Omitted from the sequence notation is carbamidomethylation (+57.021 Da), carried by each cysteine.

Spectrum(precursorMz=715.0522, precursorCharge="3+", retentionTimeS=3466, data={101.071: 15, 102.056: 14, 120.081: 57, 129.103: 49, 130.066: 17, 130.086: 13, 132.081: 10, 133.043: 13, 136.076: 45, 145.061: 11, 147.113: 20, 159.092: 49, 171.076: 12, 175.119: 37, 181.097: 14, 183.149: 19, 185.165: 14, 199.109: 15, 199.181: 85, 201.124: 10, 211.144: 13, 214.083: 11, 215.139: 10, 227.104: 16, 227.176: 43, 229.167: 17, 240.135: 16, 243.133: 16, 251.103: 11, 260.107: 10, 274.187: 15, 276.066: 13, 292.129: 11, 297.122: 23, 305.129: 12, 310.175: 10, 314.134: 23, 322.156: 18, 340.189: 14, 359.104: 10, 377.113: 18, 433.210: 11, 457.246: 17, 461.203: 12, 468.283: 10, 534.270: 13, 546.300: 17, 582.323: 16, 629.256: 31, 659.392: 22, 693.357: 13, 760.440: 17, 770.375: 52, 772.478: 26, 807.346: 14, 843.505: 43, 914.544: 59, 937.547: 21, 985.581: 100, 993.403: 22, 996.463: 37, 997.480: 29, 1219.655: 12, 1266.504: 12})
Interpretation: LIEPLEKNPLPEPTDFYK
Confidence: 90%
PTMs: none; Molecular formula: C101H155N21O30; Monoisotopic mass: 2142.1249 Da; Cleavages seen: 6 of 17; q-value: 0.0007; Neutral mass: 2142.135 Da; Order not fixed by the main ion series: E3-L10, P11-E12, P13-D15
Fragment ions: imm. E at 102.056; imm. F at 120.081; y1-H2O at 129.103; y1-NH3 at 130.086; imm. Y at 136.076; y1 at 147.113; a2 at 199.181; b2 at 227.176; y2 at 310.175; int. PTD at 314.134; int. IEP at 340.189; y3 at 457.246; int. PTDF at 461.203; int. PLEK at 468.283; int. PLEKN at 582.323; y6 at 770.375; y8 at 996.463
Another precursor seems to contribute: SGSTIAAALLTGVNR/2 at m/z 715.90, with b2 at 145.061; y1 at 175.119; y5 at 546.300; y8 at 843.505; y9 at 914.544; y10 at 985.581

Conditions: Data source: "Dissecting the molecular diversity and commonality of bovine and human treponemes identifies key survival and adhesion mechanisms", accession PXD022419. The sample: material: cell pellet. The proteins were cleaved with trypsin. Instrument of acquisition: Q Exactive.